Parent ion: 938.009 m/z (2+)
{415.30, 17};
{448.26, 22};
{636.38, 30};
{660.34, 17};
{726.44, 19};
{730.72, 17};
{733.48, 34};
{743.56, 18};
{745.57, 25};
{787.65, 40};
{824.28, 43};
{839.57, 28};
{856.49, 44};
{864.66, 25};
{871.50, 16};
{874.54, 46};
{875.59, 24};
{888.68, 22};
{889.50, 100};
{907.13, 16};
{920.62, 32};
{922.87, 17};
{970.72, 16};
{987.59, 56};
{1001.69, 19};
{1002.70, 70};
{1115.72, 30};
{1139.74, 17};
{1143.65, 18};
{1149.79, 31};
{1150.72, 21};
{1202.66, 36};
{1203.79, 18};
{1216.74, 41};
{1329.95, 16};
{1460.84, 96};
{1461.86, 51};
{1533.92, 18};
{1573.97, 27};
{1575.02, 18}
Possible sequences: none found
Observed mass: 1874.003 Da

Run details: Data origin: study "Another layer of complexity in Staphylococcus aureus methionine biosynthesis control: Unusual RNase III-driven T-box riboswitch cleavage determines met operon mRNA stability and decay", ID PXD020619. Sampled organism(s): Staphylococcus aureus subsp. aureus str. Newman. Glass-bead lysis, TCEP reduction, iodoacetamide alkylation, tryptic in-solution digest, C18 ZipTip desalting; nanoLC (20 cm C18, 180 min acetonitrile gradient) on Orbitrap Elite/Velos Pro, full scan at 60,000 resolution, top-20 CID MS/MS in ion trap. The sample: strain: Newman; material: cells; medium: chemically defined medium without methionine; treatment: methionine addition after methionine deprivation; dose: 10 mM methionine; time: 240 min after methionine addition; method: Orbitrap Elite, label-free. Proteolysis: trypsin. Fragmentation mode: CID. Fragment m/z values are accurate only to about 0.5.